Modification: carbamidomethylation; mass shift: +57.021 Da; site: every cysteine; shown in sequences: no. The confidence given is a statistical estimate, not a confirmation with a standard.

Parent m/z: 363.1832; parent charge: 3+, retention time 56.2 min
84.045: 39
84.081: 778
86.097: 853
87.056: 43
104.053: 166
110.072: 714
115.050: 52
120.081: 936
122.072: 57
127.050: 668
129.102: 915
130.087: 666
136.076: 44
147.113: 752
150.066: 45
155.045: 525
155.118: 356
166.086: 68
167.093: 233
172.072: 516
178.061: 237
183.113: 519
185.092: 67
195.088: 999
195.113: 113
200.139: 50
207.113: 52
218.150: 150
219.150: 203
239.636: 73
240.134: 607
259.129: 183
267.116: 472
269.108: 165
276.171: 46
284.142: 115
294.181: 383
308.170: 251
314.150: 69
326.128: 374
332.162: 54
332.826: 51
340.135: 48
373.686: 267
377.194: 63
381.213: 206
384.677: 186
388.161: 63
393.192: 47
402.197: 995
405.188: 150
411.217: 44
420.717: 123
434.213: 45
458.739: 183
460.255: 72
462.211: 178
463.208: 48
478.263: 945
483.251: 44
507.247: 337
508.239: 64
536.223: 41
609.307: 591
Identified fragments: Imm-K-NH3 84.081, Imm-L/I 86.097, Imm-N 87.056, Imm-M 104.053, Imm-H 110.072, Imm-F 120.081, y1-H2O 129.102, y1-NH3 130.087, y1 147.113, b2-NH3 155.045, GH-CO internal 167.093, b2 172.072, PS internal 185.092, GH internal 195.088, y4^2 239.636, HM internal 269.108, y2-H2O 276.171, y2 294.181, IGH internal 308.170, PSF-H2O internal 314.150, GHM internal 326.128, PSF internal 332.162, y6^2 373.686, y3 381.213, y7-H2O^2 393.192, y7^2 402.197, y8^2 458.739, y4-H2O 460.255, b5-NH3 462.211, y4 478.263, y9-NH3^2 507.247, y5 609.307
Rank 1: GNIGHMPSFK, 0.99
PTMs: none | Formula: C48H74N14O13S | Intensity explained: 73% | Bonds covered: 8 of 9 | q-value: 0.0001 | Observed mass: 1086.528 Da

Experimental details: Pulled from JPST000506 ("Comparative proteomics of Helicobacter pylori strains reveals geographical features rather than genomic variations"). Sample conditions: organism: Helicobacter pylori. Peptides were generated by digestion with trypsin.